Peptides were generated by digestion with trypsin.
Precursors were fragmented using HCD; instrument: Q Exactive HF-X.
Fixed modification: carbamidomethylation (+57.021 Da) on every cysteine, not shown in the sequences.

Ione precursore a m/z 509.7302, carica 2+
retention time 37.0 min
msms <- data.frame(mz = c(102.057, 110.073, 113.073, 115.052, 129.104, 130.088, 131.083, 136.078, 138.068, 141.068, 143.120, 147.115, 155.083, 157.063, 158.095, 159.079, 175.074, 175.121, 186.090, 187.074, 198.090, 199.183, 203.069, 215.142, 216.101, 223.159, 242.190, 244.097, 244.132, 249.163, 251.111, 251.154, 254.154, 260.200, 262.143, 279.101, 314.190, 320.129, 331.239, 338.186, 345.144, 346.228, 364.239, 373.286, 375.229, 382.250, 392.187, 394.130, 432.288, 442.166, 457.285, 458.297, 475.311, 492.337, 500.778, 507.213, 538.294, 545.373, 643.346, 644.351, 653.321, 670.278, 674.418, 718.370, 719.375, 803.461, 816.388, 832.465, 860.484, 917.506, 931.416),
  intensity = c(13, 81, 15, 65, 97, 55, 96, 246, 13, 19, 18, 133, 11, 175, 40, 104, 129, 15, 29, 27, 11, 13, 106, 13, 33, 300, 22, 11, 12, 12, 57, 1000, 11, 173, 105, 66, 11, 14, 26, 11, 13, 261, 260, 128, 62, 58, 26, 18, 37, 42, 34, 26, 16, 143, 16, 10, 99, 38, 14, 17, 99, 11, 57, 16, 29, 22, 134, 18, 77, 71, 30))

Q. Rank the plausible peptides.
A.
* SDYDYLDK, near certain

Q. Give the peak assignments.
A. 147.115 [y1], 262.143 [y2], 375.229 [y3], 538.294 [y4], 653.321 [y5], 816.388 [y6], 931.416 [y7], 203.069 [b2], 129.104 [y1-18], 130.088 [y1-17], 244.132 [y2-18], 175.074 [a2], 392.187 [internal DYL], 394.130 [internal DYD], 442.166 [internal YDY], 507.213 [internal DYLD], 136.078 [immonium Y]
Probable second peptide in the scan: TGGEELTALK (2+), giving 159.079 [b2], 216.101 [b3], 260.200 [y2], 331.239 [y3], 345.144 [b4], 432.288 [y4], 545.373 [y5], 674.418 [y6], 803.461 [y7], 860.484 [y8], 917.506 [y9]